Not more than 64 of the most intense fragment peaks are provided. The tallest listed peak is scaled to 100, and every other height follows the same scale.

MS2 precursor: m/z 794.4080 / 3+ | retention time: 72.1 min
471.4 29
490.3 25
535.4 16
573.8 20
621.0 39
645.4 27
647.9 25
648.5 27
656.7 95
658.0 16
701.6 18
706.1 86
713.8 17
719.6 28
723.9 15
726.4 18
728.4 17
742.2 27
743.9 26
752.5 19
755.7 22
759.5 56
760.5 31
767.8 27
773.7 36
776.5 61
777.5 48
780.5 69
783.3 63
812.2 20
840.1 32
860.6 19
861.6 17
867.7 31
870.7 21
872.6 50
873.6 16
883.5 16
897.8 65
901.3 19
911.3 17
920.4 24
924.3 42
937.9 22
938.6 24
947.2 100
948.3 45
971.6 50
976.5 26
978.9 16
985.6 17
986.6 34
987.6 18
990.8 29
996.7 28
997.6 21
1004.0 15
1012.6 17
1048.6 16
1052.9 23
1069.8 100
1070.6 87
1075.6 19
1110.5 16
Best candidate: EIFVVDPM[Oxidation]LATGGSSAAAIQM[Oxidation]LK
Match probability: 0.90
Monoisotopic mass: 2380.2018 Da; Precursor mass error: +0.1 ppm; Protein: Uracil phosphoribosyltransferase (upp, A0A1M5XXG7); Residues: 126-148; Species: Butyrivibrio fibrisolvens; Precursor neutral mass: 2380.202 Da
Peak labels:
471.4 29 ?
490.3 25 ?
535.4 16 ?
573.8 20 ?
621.0 39 ?
645.4 27 b12(2+)
647.9 25 ?
648.5 27 ?
656.7 95 ?
658.0 16 ?
701.6 18 ?
706.1 86 ?
713.8 17 ?
719.6 28 ?
723.9 15 ?
726.4 18 ?
728.4 17 ?
742.2 27 ?
743.9 26 ?
752.5 19 ?
755.7 22 ?
759.5 56 ?
760.5 31 ?
767.8 27 ?
773.7 36 ?
776.5 61 ?
777.5 48 ?
780.5 69 ?
783.3 63 ?
812.2 20 ?
840.1 32 y17(2+)
860.6 19 ?
861.6 17 ?
867.7 31 b18(2+)
870.7 21 ?
872.6 50 ?
873.6 16 ?
883.5 16 ?
897.8 65 y18(2+)
901.3 19 ?
911.3 17 ?
920.4 24 ?
924.3 42 b19(2+)
937.9 22 ?
938.6 24 ?
947.2 100 b8 or y19(2+)
948.3 45 ?
971.6 50 ?
976.5 26 ?
978.9 16 ?
985.6 17 ?
986.6 34 ?
987.6 18 ?
990.8 29 ?
996.7 28 y20(2+)
997.6 21 ?
1004.0 15 ?
1012.6 17 ?
1048.6 16 ?
1052.9 23 ?
1069.8 100 y21(2+)
1070.6 87 ?
1075.6 19 ?
1110.5 16 ?

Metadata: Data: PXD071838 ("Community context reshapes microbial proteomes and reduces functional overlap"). Proteins were proteolysed with trypsin. The fragments were produced by CID. Fragment tolerance: 0.5 m/z.